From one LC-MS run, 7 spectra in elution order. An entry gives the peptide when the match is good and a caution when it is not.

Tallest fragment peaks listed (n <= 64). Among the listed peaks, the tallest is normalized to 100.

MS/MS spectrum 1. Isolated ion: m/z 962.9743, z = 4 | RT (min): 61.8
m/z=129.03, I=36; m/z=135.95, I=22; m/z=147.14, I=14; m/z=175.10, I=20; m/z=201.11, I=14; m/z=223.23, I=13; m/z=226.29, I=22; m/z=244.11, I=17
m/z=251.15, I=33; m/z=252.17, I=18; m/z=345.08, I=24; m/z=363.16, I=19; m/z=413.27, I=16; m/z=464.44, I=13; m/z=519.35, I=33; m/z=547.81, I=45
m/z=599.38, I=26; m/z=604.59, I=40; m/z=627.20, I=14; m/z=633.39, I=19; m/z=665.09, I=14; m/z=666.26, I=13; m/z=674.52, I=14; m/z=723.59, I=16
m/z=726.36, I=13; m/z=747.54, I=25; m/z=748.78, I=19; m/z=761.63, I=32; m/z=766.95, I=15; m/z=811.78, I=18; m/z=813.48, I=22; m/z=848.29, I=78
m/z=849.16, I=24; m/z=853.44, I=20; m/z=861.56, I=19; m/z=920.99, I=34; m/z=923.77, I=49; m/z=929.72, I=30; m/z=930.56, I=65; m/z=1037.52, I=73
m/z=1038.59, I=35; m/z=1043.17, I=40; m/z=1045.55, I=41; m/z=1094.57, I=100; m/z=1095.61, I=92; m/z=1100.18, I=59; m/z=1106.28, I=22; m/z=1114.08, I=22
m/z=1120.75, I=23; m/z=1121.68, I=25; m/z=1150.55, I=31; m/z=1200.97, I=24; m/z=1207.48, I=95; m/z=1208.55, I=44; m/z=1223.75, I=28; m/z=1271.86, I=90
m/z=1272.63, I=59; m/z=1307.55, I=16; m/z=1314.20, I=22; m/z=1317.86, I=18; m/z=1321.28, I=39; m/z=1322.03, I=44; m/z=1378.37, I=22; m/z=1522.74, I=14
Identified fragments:
147.14: y1 +K
363.16: y3 +SE
599.38: y5 +HV
1037.52: y9
519.35: y9^2
1094.57: y10 +G
547.81: y10^2
604.59: y11^2 +I
726.36: b5
633.39: b10^2
1522.74: b12 +QE
930.56: b15^2 +HIS
1043.17: b17^2 +PQ
1271.86: b21^2
848.29: b21^3
1321.28: b22^2 +V
129.03: y1-H2O
345.08: y3-H2O
1207.48: y11 or b20^2
135.95: imm. Y
Rank 1: YRYQDEDTPPQEHISPQITNEVIGPELVHVSEK via the M+1 peak
Match probability: 0.60
Not ruled out: YRYQDEDTPPQEHISPQ[+0.9840]ITNEVIGPELVHVSEK (prob. 0.20)
Either deamidation, or the instrument picked a heavier isotope.

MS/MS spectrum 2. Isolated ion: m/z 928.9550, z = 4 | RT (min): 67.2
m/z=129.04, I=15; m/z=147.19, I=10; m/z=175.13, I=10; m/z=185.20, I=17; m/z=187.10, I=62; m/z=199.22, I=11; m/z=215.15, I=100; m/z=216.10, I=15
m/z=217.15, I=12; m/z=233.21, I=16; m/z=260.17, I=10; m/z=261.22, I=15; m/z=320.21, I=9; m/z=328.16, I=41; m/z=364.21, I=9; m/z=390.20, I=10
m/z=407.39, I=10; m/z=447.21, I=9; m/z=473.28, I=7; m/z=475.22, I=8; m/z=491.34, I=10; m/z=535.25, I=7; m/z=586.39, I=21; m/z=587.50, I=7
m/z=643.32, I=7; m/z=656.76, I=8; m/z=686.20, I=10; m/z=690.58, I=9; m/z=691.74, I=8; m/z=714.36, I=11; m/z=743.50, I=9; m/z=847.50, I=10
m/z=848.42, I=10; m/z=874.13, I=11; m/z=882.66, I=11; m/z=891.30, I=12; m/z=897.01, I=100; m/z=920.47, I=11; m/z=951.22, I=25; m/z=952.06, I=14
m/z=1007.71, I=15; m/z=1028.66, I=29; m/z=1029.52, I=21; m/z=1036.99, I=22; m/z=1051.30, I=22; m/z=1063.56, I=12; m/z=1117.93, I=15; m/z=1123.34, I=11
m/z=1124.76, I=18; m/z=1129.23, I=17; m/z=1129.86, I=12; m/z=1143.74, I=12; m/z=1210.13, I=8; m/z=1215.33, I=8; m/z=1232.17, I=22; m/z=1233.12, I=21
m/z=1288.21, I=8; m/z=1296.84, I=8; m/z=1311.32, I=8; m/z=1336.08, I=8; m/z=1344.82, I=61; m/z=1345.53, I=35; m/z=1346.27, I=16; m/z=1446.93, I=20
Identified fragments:
147.19: y1 +K
260.17: y2 +I
407.39: y3 +F
1063.56: y9
882.66: y16^2
951.22: y17^2 +H
1007.71: y18^2 +I
1051.30: y19^2 +S
1124.76: y20^2 +F
1232.17: y22^2 +SQ
1344.82: y24^2 +PQ
897.01: y24^3
1446.93: y26^2 +CT
1036.99: y28^3 +SE
1129.23: y30^3 +FE
215.15: b2 +TL
328.16: b3 +I
475.22: b4 +F
129.04: y1-H2O
390.20: y3-NH3
586.39: b5-H2O
187.10: a2
587.50: b5-H2O+i
Rank 1: TLIFESECTPQSQFSIHASSNVNKQEENGVFIK via the M+1 peak
Match probability: 0.85
Organism: Homo sapiens

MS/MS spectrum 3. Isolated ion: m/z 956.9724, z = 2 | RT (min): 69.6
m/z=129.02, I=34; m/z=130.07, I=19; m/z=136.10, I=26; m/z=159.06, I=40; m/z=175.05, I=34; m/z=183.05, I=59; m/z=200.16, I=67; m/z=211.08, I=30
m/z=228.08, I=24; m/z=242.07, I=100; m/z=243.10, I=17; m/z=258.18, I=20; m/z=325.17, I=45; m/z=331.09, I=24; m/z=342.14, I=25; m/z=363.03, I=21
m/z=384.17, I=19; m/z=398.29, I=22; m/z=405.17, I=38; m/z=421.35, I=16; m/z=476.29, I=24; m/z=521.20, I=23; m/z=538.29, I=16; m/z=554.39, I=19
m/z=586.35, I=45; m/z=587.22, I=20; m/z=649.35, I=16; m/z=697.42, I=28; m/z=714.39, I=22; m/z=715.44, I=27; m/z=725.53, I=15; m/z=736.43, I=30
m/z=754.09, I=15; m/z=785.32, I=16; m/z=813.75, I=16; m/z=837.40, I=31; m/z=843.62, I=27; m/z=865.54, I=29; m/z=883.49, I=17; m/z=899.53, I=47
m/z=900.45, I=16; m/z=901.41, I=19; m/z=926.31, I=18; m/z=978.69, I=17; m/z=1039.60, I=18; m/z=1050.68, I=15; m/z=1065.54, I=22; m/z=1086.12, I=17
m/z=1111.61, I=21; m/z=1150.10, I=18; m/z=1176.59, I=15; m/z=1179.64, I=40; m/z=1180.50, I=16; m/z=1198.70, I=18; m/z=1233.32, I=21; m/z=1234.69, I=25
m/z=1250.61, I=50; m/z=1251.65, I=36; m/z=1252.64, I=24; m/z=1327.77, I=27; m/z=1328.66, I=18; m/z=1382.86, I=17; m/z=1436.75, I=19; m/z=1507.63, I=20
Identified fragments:
521.20: y5
649.35: y6 +Q
736.43: y7 +S
978.69: y9 +EI
1065.54: y10 +S
1179.64: y11 +N
1250.61: y12 +A
1436.75: y13 +W
1507.63: y14 +A
242.07: b2 +IQ
405.17: b3 +Y
476.29: b4 +A
1176.59: b10
129.02: y1-H2O
715.44: b6-H2O
136.10: imm. Y
159.06: imm. W
1180.50: y11+i
1251.65: y12+i
Rank 1: IQYAWANSEISQVCATK via the M+1 peak
Match probability: 0.90
Organism: Homo sapiens

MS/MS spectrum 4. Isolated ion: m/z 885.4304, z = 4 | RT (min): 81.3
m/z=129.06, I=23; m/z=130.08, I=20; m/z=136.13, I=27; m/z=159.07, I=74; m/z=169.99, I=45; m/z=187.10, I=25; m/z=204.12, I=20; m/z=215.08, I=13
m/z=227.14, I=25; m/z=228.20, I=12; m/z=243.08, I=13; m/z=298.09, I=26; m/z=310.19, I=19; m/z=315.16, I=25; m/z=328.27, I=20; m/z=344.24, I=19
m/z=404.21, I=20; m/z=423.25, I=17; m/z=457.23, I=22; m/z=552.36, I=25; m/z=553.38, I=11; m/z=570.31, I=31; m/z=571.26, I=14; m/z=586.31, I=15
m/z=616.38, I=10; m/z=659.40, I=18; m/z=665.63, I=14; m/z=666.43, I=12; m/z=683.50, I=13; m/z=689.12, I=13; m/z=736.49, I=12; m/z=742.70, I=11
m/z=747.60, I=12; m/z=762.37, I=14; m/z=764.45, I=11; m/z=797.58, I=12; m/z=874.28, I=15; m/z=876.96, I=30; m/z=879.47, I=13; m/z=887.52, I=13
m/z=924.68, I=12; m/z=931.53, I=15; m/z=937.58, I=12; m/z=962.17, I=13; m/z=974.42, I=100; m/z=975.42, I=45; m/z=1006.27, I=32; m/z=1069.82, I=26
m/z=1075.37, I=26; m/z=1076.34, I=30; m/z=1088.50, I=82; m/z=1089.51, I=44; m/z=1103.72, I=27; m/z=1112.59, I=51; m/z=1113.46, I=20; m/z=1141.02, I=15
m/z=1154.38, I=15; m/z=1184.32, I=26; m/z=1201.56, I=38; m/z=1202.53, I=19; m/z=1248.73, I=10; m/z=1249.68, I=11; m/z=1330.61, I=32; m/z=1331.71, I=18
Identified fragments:
187.10: y3^2 +LIK
616.38: y5 +NE
931.53: y7 +EW
924.68: y14^2
1006.27: y15^2 +Y
1141.02: y18^2 +GLV
1184.32: y19^2 +S
1248.73: y20^2 +E
1075.37: y26^3
315.16: b2 +WQ
586.31: b9^2
764.45: b13^2
129.06: y1-H2O
298.09: b2-NH3
887.52: b15-H2O^2
136.13: imm. Y
159.07: imm. W
Rank 1: WQQTQQNKESGLVYTEDEWQKEWNELIK via the M+1 peak
Match probability: 0.90
Modifications: none
Organism: Homo sapiens

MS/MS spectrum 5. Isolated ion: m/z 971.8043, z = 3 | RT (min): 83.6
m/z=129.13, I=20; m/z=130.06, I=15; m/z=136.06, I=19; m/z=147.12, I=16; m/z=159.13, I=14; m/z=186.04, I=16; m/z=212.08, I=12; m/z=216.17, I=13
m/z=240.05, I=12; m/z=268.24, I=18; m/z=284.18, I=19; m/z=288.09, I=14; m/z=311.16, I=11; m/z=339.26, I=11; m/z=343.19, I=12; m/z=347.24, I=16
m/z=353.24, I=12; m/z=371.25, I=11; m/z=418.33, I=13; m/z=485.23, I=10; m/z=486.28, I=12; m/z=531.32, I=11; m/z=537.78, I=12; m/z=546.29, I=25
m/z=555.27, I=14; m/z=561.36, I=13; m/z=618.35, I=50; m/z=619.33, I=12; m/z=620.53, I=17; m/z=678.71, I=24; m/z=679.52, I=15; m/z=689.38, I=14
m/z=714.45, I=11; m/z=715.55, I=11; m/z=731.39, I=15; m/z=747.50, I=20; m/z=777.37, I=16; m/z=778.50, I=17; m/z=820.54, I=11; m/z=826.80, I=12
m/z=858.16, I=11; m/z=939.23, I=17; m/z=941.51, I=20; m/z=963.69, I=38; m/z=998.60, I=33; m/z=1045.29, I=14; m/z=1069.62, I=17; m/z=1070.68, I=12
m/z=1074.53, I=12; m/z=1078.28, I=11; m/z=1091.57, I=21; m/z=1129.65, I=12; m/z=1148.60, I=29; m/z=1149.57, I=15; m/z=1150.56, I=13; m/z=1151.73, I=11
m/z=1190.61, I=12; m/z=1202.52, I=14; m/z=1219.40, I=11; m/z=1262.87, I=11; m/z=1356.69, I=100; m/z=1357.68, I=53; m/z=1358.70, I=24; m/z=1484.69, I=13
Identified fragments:
561.36: y5
618.35: y6 +G
731.39: y7 +L
941.51: y9 +PL
998.60: y10 +G
1069.62: y11 +A
1356.69: y14 +PCS
1484.69: y16 +GA
778.50: b8
212.08: b2-H2O
371.25: b4-NH3
714.45: y15^2 or y7-NH3
1091.57: b11-H2O or b23^2
619.33: y6+i
1070.68: y11+i
1357.68: y14+i
Rank 1: QTSATSTTMTVM[+15.9949]ATGAPCSAGPLLGPSMAR via the M+1 peak
Match probability: 0.60
Not ruled out: QTSATSTTM[+15.9949]TVMATGAPCSAGPLLGPSMAR via the M+1 peak (prob. 0.25)
The site of the modification is ambiguous.
Organism: Homo sapiens

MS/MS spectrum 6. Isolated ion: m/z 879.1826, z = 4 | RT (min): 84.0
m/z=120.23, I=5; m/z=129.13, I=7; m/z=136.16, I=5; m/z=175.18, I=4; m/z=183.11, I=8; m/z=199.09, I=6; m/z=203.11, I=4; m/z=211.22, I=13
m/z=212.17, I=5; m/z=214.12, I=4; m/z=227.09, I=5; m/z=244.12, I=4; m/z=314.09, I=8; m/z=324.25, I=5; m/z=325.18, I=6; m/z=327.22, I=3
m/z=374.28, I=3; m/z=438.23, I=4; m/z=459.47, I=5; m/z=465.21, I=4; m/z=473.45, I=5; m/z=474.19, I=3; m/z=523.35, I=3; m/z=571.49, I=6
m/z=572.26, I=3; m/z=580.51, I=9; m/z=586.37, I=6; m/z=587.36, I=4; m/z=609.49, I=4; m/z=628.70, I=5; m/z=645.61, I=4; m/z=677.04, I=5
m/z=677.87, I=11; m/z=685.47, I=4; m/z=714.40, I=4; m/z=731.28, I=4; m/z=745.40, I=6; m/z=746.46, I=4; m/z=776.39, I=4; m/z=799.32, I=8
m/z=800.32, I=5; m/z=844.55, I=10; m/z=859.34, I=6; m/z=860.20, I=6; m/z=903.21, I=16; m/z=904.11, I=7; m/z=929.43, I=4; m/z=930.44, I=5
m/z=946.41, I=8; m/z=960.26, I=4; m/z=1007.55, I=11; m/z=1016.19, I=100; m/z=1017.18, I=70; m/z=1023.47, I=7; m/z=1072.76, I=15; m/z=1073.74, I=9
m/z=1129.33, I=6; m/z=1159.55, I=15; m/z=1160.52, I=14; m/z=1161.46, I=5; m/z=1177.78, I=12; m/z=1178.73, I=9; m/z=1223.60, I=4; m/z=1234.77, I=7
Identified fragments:
374.28: y3 +LNK
844.55: y7
903.21: y15^2
1016.19: y17^2 +PE
677.87: y17^3
1072.76: y18^2 +I
1129.33: y19^2 +L
1177.78: y20^2 +P
1234.77: y21^2 +N
203.11: b2 +DS
799.32: b8
946.41: b9 +F
523.35: b10^2 +V
1159.55: b11 +N
580.51: b11^2
685.47: b13^2 +PL
129.13: y1-H2O
244.12: y2-NH3
314.09: b3-H2O
175.18: a2
120.23: imm. F
800.32: b8+i
1160.52: b11+i
Rank 1: DSENKGPAFVNPLIPESPEEEELFRQGELNK via the M+1 peak
Match probability: 0.65
Not ruled out: DSENKGPAFVN[+0.9840]PLIPESPEEEELFRQGELNK (prob. 0.10); DSEN[+0.9840]KGPAFVNPLIPESPEEEELFRQGELNK (prob. 0.05)

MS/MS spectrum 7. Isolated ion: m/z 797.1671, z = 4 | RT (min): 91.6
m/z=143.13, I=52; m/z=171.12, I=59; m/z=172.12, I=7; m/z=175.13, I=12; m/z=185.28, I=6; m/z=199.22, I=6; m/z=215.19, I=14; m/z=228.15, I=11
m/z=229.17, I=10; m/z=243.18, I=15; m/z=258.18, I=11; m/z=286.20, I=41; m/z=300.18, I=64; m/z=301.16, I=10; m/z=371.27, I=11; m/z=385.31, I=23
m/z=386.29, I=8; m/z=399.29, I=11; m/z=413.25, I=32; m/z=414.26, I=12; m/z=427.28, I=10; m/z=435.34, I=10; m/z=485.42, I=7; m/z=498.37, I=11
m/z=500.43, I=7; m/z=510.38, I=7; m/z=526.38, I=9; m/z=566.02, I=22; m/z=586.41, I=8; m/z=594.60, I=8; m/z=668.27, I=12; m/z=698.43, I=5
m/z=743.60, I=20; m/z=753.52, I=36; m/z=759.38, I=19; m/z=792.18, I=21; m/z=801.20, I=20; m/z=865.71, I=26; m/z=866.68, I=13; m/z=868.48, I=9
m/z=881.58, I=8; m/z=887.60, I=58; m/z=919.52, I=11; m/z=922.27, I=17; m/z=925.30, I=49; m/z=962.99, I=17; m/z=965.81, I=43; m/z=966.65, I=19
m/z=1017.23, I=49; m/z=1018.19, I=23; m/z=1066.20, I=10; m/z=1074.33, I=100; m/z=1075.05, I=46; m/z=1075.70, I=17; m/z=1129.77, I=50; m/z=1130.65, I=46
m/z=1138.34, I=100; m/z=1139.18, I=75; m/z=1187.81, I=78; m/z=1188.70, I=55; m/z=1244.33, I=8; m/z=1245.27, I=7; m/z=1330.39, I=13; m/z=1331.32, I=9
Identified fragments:
175.13: y1 +R
500.43: y4 +VIL
743.60: y12^2
801.20: y13^2 +D
865.71: y14^2 +E
922.27: y15^2 +L
965.81: y16^2 +S
1017.23: y17^2 +C
1074.33: y18^2 +N
1138.34: y19^2 +Q
759.38: y19^3
1187.81: y20^2 +V
1244.33: y21^2 +I
868.48: y22^3 +D
1330.39: y23^2 +G
887.60: y23^3
925.30: y24^3 +L
171.12: b2 +AV
300.18: b3 +E
413.25: b4 +L
526.38: b5 +L
698.43: b7 +GD
143.13: a2
385.31: a4
498.37: a5
414.26: b4+i
Rank 1: AVELLGDIVQNCSLEDSQIEKERDVILR via the M+1 peak
Match probability: 0.60
Not ruled out: AVELLGDIVQN[+0.9840]CSLEDSQIEKERDVILR (prob. 0.10); AVELLGDIVQNCSLEDSQ[+0.9840]IEKERDVILR (prob. 0.10); AVELLGDIVQ[+0.9840]NCSLEDSQIEKERDVILR (prob. 0.05)
Organism: Homo sapiens

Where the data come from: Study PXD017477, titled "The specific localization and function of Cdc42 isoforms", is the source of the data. The sample under study is from Homo sapiens. GFP-Trap pull-down from transfected HEK cell lysates, on-bead trypsin/LysC digestion, C18 StageTip desalting; nanoLC C18 50 cm, 100 min gradient, Orbitrap Fusion with HCD and ion-trap MS/MS; Sequest HT/Proteome Discoverer search results (.msf). Sample details: strain: HEK; material: cell lysate; extract: GFP-Trap immunoprecipitation, on-bead trypsin/LysC digest; time: 2 days after transfection. The proteins underwent trypsin digestion. Precursors were fragmented using HCD; instrument: Orbitrap Fusion. Low-resolution MS/MS; allow 0.5 m/z on fragment masses.